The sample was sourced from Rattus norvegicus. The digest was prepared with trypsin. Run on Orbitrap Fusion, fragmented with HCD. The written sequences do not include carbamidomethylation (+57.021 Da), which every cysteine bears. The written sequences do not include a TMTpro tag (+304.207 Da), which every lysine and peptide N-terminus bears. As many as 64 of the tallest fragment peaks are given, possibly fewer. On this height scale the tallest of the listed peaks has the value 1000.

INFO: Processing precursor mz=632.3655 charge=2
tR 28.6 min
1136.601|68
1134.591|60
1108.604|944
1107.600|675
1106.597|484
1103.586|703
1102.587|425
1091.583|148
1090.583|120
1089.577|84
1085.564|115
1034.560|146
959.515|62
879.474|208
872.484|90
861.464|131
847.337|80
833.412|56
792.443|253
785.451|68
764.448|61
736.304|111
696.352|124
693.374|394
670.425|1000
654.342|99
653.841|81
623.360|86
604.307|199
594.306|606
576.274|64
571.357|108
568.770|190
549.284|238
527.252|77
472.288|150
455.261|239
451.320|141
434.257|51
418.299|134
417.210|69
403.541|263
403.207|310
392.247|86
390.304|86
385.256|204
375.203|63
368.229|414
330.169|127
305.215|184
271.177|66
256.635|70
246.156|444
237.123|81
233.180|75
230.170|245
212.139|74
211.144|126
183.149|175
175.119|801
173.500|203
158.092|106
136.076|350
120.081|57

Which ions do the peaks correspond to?
  175.119 y1 +R
  385.256 y3 +PL
  472.288 y4 +S
  571.357 y5 +V
  670.425 y6 +V
  785.451 y7 +D
  872.484 y8 +S
  392.247 b1 +S
  594.306 b3 +SD
  693.374 b4 +V
  792.443 b5 +V
  879.474 b6 +S
  158.092 y1-NH3
  271.177 y2-NH3
  368.229 y3-NH3
  455.261 y4-NH3
  861.464 b6-H2O
  764.448 a5
  623.360 p-H2O^2+
  305.215 whole tag

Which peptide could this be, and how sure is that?
- SSDVVSPLR (99%)

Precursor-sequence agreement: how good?
+0.7 ppm, based on a calculated m/z of 632.3650.